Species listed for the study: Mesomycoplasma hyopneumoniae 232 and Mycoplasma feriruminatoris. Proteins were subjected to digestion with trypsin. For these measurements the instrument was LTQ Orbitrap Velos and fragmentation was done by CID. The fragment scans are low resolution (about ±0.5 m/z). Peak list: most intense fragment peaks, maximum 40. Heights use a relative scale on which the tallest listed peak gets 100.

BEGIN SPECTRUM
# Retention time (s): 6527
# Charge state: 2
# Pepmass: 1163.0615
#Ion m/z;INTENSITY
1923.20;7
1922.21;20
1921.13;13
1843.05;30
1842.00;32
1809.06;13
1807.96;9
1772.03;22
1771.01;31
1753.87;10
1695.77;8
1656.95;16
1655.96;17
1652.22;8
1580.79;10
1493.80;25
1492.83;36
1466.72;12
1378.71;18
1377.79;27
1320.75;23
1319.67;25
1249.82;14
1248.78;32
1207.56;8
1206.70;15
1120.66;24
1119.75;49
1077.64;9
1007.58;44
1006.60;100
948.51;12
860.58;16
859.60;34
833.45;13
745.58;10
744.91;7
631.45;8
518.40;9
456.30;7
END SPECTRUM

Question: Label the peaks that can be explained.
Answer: {"456.30": "a5", "518.40": "y4", "631.45": "y5", "745.58": "y6", "833.45": "b8", "859.60": "y7", "860.58": "y7 isotope", "948.51": "b9", "1006.60": "y8", "1007.58": "y8 isotope", "1077.64": "b10", "1119.75": "y9", "1120.66": "y9 isotope", "1206.70": "b11", "1207.56": "b11 isotope", "1248.78": "y10", "1249.82": "y10 isotope", "1319.67": "b12", "1320.75": "b12 isotope", "1377.79": "y11", "1378.71": "y11 isotope", "1466.72": "b13", "1492.83": "y12", "1493.80": "y12 isotope", "1580.79": "b14", "1655.96": "y13", "1656.95": "y13 isotope", "1753.87": "y14-NH3", "1771.01": "y14", "1772.03": "y14 isotope", "1807.96": "b16", "1842.00": "y15", "1843.05": "y15 isotope", "1921.13": "b17"}

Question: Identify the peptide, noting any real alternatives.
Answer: LAEAVADYDEEIFNNLLEEK
Certainty: confident, 99%